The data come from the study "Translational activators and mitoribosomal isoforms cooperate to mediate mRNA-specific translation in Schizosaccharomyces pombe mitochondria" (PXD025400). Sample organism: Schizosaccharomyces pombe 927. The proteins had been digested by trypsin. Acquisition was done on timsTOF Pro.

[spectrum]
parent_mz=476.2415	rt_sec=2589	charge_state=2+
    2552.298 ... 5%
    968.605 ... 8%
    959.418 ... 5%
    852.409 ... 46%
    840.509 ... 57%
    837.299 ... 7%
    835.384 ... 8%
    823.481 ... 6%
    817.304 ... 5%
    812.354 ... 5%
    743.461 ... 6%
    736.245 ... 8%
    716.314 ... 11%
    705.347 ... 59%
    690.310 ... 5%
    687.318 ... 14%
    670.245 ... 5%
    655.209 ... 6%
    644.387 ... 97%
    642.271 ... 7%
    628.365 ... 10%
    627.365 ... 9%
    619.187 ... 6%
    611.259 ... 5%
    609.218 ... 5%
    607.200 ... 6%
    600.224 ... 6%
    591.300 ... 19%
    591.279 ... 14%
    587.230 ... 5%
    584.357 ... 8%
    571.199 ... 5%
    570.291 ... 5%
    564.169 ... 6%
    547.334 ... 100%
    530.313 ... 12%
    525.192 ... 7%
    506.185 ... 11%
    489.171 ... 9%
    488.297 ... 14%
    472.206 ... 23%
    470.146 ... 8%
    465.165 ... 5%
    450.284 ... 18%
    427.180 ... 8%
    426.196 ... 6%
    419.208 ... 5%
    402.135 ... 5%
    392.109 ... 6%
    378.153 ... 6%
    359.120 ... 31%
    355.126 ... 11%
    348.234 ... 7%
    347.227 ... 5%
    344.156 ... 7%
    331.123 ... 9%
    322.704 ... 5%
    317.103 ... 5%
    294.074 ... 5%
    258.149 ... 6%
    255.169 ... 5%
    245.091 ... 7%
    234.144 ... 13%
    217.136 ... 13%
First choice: VFNDELSK, 99%
PTMs: none; Calculated monoisotopic mass: 950.4709 Da; Share of listed intensity explained: 28%; Backbone bonds with an ion: 5 of 7; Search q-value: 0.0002; Protein: Lon protease homolog, mitochondrial (pim1, Q09769); Organism: Schizosaccharomyces pombe; Precursor neutral mass: 950.468 Da; Residues whose order the peaks leave open: D4-E5, S7-K8
Labelled peaks:
| m/z | ion |
|---|---|
| 234.144 | y2+ |
| 344.156 | b3-NH3+ |
| 347.227 | y3+ |
| 359.120 | int(NDE) |
| 472.206 | int(NDEL) |
| 506.185 | int(FNDE) |
| 591.300 | y5+ |
| 687.318 | y6-H2O+ |
| 705.347 | y6+ |
| 835.384 | y7-NH3+ |
| 852.409 | y7+ |
Another precursor seems to contribute: TTM(ox)DENEVKPVPPFKR, 4+, precursor 476.74. Ions: y3+ 450.284, b4+ 465.165, y4+ 547.334, y5+ 644.387, y6+ 743.461, y7+ 840.509, y8+ 968.605